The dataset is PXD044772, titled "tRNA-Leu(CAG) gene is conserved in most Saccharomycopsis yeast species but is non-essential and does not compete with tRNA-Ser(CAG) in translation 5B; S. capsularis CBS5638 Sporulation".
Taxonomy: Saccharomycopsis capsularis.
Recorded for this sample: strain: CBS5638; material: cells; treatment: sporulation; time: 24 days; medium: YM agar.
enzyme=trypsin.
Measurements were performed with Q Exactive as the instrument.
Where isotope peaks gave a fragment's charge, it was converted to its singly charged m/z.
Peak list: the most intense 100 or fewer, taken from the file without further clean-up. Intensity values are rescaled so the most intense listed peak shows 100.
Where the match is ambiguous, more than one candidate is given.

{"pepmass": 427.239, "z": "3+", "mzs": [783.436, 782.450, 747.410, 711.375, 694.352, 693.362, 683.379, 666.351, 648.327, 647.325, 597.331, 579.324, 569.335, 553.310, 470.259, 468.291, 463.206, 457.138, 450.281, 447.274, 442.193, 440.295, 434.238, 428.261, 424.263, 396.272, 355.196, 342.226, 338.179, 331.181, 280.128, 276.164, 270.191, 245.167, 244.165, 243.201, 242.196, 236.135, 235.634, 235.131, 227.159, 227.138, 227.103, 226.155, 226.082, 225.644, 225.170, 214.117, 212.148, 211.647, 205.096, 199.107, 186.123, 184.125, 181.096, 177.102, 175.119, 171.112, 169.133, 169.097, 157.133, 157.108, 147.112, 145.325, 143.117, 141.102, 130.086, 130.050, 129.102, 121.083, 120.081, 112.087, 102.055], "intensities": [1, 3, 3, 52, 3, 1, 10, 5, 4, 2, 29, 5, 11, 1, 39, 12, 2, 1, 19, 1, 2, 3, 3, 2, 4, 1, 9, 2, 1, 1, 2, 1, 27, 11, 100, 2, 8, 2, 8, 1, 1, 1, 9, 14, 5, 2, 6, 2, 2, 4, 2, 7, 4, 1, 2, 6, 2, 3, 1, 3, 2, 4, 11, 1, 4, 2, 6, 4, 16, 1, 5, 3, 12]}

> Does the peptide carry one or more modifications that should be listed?
No, none to report.

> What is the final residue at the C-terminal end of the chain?
Lysine (K)

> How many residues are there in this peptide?
Its length is 11 residues.

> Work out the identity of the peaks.
mz,ion
147.112,y1
244.165,y2
470.259,y4
235.634,y4(2+)
270.191,b2
184.125,b3(2+)
468.291,b4
597.331,b5
711.375,b6
129.102,y1-H2O
130.086,y1-NH3
226.155,y2-H2O
227.138,y2-NH3
355.196,y3-H2O
276.164,y5-H2O(2+)
175.119,b3-H2O(2+)
450.281,b4-H2O
225.644,b4-H2O(2+)
579.324,b5-H2O
693.362,b6-H2O
694.352,b6-NH3
242.196,a2
440.295,a4
569.335,a5
683.379,a6
171.112,int(PT-CO)
181.096,int(PT-H2O)
186.123,int(NV-CO)
199.107,int(PT)
214.117,int(NV)
227.103,int(PE)
442.193,int(PTEN)
102.055,immonium E
112.087,immonium R-NH3
227.159,y2-H2O 13C
236.135,y4(2+) 13C
243.201,a2 13C
245.167,y2 13C

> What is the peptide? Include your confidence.
RLPTENVPEPK [99%]

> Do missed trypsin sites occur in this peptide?
n = 1; after R1.

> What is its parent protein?
60S ribosomal protein L20 (DASC09_049440, A0AAV5QSZ6, Saccharomycopsis crataegensis), residues 14 to 24.

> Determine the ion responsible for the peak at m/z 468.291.
You are looking at b4 at m/z 468.291, which corresponds to the first 4 residues (RLPT), charge 1+.